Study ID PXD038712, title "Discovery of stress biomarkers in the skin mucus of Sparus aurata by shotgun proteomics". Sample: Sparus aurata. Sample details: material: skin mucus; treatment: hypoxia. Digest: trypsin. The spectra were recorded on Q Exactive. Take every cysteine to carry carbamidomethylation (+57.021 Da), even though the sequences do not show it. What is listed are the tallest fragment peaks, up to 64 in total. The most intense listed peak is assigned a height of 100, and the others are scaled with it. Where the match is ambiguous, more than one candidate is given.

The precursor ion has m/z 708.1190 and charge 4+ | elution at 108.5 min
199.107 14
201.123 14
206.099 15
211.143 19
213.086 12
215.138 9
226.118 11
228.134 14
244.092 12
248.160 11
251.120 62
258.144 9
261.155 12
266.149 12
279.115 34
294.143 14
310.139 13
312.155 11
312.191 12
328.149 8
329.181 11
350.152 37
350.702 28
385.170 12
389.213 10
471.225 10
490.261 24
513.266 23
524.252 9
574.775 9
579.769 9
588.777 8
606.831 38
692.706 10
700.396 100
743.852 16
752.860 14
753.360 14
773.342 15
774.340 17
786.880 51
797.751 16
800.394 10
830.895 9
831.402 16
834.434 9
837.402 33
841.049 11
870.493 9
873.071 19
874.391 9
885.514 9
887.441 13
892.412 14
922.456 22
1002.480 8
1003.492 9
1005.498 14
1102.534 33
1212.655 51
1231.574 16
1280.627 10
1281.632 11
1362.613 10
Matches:
* [-17.0265]-QTVQDTVHIFQHSIPTEGKPITNQK [very likely]
Precursor error: +0.4 ppm | Intensity explained: 43% | Cleavages seen: 11 of 24 | Source protein: Bleomycin hydrolase (BLMH, A0A671WIL6) | Location: 51-75 | Stretches of unproven order: Q1-T2, Q4-H8, F10-Q11, H12-S13, P15-E17, G18-K19, P20-I21, N23-K25
Matched peaks: 213.086 is b2; 258.144 is y2-NH3; 294.143 is b3-H2O; 310.139 is int. PTE-H2O; 312.155 is b3; 312.191 is int. IPT; 328.149 is int. PTE; 329.181 is int. TVQ; 350.702 is y6++; 385.170 is int. PTEG; 389.213 is y3; 490.261 is y4; 513.266 is int. PTEGK; 606.831 is y11++; 700.396 is y6; 743.852 is b13-H2O++; 752.860 is b13++; 753.360 is b13++ isotope; 800.394 is b14-H2O++; 885.514 is y8; 892.412 is b8; 1005.498 is b9; 1212.655 is y11; 1280.627 is b11; 1281.632 is b11 isotope